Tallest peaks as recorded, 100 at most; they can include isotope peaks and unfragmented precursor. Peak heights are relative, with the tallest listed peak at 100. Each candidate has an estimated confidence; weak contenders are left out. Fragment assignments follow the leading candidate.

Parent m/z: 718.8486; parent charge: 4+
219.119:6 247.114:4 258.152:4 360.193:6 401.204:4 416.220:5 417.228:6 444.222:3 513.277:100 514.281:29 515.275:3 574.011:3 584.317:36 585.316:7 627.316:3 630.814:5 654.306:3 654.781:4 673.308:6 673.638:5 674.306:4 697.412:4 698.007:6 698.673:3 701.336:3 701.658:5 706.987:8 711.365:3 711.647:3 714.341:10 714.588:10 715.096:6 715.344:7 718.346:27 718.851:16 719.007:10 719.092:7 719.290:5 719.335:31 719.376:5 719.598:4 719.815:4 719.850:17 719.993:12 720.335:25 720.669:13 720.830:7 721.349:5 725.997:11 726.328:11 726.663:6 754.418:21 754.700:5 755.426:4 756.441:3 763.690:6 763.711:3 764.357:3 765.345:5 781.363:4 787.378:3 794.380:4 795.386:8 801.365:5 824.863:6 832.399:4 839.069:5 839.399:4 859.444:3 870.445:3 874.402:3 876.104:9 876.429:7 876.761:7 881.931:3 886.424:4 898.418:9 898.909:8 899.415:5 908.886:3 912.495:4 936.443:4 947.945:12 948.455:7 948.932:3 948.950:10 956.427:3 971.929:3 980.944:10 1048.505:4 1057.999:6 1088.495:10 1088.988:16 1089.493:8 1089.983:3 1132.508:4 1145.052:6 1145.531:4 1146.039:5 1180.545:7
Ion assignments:
  416.220 y4
  513.277 y5 +P
  584.317 y6 +A
  697.412 y7 +L
  754.418 y8 +G
  912.495 y10 +GT
  795.386 y25+++
  876.104 y27+++ +LE
  247.114 b2 +M[Oxidation]V
  360.193 b3 +L
  794.380 b7
  980.944 b19++
  654.306 b19+++
  673.308 b20+++ +G
  706.987 b21+++ +T
  1088.495 b22++ +G
  725.997 b22+++
  1145.052 b23++ +L
  763.690 b23+++
  1180.545 b24++ +A
  787.378 b24+++
  971.929 b19-H2O++
  219.119 a2
  714.341 prec-H2O++++
  714.588 prec-NH3++++
  718.851 prec++++
  514.281 y5 isotope
  585.316 y6 isotope
  673.638 b20+++ isotope
  726.328 b22+++ isotope
  726.663 b22+++ 2nd isotope
  755.426 y8 isotope
  1088.988 b22++ isotope
  1089.493 b22++ 2nd isotope
Possible identities:
1. M[Oxidation]VLETFGGDGHARGDSVSQGTGLAPGSPR: probable
Elemental formula: C119H190N38O43S; Theoretical neutral mass: 2871.3570 Da; Precursor mass error: +2.9 ppm; Intensity explained: 49%; Backbone bonds with an ion: 11 of 28; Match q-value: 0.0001; Source protein: Fibrinogen alpha chain (FGA, P02672); Organism: Bos taurus; Precursor neutral mass: 2871.365 Da

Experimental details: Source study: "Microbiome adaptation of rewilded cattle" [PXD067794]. Sampled organism(s): Bos taurus. Conditions of this sample: material: feces; setting: rewilded free-ranging herd, forest and coastal foraging; extract: microbial cell protein, in-gel tryptic digest. Enzyme used for proteolysis: trypsin. Instrument of acquisition: timsTOF Pro.